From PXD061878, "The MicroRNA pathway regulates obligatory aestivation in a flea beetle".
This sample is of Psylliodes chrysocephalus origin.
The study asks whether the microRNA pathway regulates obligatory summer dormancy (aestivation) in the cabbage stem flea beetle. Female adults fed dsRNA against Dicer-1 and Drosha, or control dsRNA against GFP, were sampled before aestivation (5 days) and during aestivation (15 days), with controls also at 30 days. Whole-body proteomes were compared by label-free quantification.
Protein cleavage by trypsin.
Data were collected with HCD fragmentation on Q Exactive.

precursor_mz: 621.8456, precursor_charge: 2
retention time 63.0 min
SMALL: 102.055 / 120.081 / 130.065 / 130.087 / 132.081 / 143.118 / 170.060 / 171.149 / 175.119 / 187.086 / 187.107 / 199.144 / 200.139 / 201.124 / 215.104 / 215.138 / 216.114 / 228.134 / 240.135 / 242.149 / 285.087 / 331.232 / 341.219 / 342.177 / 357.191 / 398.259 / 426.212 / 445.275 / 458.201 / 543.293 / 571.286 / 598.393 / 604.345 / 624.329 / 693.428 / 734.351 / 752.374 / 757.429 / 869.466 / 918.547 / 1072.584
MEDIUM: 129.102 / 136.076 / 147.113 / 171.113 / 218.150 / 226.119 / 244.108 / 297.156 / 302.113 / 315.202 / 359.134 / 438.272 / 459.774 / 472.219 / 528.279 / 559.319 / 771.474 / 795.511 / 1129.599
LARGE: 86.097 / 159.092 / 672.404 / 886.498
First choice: LGWDVINNLAK, firm
Molecular formula: C57H91N15O16
Calculated mass: 1241.6768 Da
Matched intensity: 70%
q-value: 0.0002
Protein match: Lysosomal Pro-X carboxypeptidase (PSYICH_LOCUS14852, A0A9P0DCK7)
Position in protein: 231-241
Protein's organism: Psylliodes chrysocephalus
Observed mass: 1241.677 Da
Order not fixed by the main ion series: none
What each peak is:
86.097  imm L/I
129.102  y1-H2O
130.087  y1-NH3
143.118  a2
147.113  y1
159.092  imm W
171.113  b2
187.107  DV-CO internal
200.139  y2-H2O
201.124  y2-NH3
215.104  DV internal
216.114  GW-CO internal
218.150  y2
228.134  IN internal
244.108  GW internal
302.113  WD internal
331.232  y3
342.177  INN internal
357.191  b3
359.134  GWD internal
445.275  y4
458.201  GWDV internal
472.219  b4
528.279  y9-NH3++
543.293  a5
559.319  y5
571.286  b5
672.404  y6
771.474  y7
869.466  y8-NH3
886.498  y8
1072.584  y9
1129.599  y10